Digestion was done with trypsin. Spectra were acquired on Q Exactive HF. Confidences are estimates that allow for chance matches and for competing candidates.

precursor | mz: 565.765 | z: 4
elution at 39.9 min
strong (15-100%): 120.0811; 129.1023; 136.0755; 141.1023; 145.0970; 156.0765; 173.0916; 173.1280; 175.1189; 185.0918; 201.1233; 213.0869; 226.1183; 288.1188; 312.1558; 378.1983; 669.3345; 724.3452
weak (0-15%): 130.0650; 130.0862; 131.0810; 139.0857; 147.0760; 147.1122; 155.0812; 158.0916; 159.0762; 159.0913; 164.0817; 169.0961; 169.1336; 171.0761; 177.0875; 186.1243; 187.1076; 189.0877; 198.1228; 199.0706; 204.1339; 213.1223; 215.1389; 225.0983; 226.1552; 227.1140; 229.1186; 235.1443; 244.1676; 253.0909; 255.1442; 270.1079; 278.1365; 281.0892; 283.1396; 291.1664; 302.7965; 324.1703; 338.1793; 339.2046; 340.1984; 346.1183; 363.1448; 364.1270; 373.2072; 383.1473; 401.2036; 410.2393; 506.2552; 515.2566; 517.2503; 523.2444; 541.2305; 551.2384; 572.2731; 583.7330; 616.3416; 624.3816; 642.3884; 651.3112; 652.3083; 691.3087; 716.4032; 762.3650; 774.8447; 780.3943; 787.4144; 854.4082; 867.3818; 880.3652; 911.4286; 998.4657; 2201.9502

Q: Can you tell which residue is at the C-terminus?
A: That is lysine (K).

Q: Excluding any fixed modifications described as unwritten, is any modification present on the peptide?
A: No modification to report.

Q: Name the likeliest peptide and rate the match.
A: TADLPDVPAGGMHSGGGAPGHSSGK
Conf.: almost certain

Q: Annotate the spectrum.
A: 129.1023: y(1)-H2O, 130.0862: y(1)-NH3, 145.0970: a(2), 147.1122: y(1), 155.0812: b(2)-H2O, 173.0916: b(2), 186.1243: y(2)-H2O, 187.1076: y(2)-NH3, 204.1339: y(2), 226.1183: PAG internal, 270.1079: b(3)-H2O, 283.1396: PAGG internal, 288.1188: b(3), 291.1664: y(3), 312.1558: PDV internal, 373.2072: a(4), 378.1983: y(4), 383.1473: GGMH internal, 401.2036: b(4), 515.2566: y(5), 551.2384: PAGGMH internal, 572.2731: y(6), 651.3112: y(7)-H2O, 652.3083: y(7)-NH3, 669.3345: y(7), 774.8447: y(18)++, 854.4082: y(10), 911.4286: y(11), 998.4657: y(12)

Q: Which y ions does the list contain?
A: y1, y2, y3, y4, y5, y6, y7, y10, y11, y12 and y18.

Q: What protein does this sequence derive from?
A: Uncharacterized protein (IFM60648_00421, A0ABQ0ZRR6, Aspergillus lentulus), residues 87 to 111 (shared; other genes: 2).